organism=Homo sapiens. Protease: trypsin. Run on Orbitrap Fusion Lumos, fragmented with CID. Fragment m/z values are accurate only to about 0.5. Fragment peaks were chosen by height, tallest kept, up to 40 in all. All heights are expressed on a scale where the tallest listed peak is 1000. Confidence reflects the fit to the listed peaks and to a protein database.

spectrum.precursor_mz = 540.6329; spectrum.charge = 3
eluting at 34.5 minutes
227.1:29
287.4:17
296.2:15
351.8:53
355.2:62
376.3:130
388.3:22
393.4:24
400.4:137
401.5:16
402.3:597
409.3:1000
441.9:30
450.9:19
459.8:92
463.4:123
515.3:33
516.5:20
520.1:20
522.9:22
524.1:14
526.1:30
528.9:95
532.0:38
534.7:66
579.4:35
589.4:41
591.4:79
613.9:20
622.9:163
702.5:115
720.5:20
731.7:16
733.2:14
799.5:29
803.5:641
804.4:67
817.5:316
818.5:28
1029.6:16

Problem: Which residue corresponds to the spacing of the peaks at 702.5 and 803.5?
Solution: Gap 101.0: threonine (T), residue mass 101.0.

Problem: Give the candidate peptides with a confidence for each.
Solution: [+229.1629]-C[+57.0215]AQITPEQSK[+229.1629] 99%

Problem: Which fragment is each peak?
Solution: y1 at 376.3 | y2 at 463.4 | y3 at 591.4 | y4 at 720.5 | y5 at 817.5 | y5²⁺ at 409.3 | y6²⁺ at 459.8 | b3 at 589.4 | b4 at 702.5 | b5 at 803.5 | b5²⁺ at 402.3 | b7 at 1029.6 | b7²⁺ at 515.3 | b8²⁺ at 579.4 | b9²⁺ at 622.9 | y5-H2O at 799.5 | y5-H2O²⁺ at 400.4 | b5-H2O²⁺ at 393.4 | b6-H2O²⁺ at 441.9 | prec-H2O³⁺ at 534.7 | b5 isotope at 804.4 | y5 isotope at 818.5